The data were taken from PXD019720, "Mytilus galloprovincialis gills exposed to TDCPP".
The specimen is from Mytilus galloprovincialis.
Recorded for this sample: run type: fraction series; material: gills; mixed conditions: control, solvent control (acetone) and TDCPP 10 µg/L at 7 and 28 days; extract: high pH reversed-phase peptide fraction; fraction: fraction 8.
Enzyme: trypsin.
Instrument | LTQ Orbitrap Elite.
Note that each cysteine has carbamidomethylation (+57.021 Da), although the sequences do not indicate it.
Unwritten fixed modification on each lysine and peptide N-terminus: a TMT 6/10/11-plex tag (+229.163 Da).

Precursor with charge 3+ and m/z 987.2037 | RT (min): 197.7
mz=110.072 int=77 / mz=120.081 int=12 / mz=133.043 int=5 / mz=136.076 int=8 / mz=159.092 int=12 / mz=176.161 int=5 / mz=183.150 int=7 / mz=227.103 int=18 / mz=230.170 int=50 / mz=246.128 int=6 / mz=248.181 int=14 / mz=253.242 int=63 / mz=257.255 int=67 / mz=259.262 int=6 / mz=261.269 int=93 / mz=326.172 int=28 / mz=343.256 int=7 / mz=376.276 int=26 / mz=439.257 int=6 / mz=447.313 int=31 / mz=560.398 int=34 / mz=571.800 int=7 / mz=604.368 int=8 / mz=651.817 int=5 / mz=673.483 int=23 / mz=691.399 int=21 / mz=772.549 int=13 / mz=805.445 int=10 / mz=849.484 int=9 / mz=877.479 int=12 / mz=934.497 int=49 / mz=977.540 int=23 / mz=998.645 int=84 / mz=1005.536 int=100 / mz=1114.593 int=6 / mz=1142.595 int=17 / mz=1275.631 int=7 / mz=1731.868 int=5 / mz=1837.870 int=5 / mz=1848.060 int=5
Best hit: LFNSWGAHCINMTTVPEVILAK
Assignment confidence: 99%
Calculated mass: 2958.5865 Da
Share of listed intensity explained: 69%
Bonds covered: 14 of 21
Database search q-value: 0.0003
Protein match: S-methyl-5'-thioadenosine phosphorylase (MGAL_10B008149, A0A8B6EJH7)
Residues: 180-201
Measured neutral mass: 2958.589 Da
Residues whose order the peaks leave open: F2-N3, I10-V15, P16-E17
Matched peaks: 110.072 is immonium H; 120.081 is immonium F; 133.043 is immonium C(cam); 159.092 is immonium W; 227.103 is PE internal; 230.170 is tag ion; 326.172 is VPE internal; 343.256 is b1; 376.276 is y1; 439.257 is PEVI internal; 447.313 is y2; 560.398 is y3; 571.800 is b8^2; 604.368 is b3; 651.817 is b9^2; 673.483 is y4; 691.399 is b4; 772.549 is y5; 849.484 is a5; 877.479 is b5; 934.497 is b6; 977.540 is a7; 998.645 is y7; 1005.536 is b7; 1142.595 is b8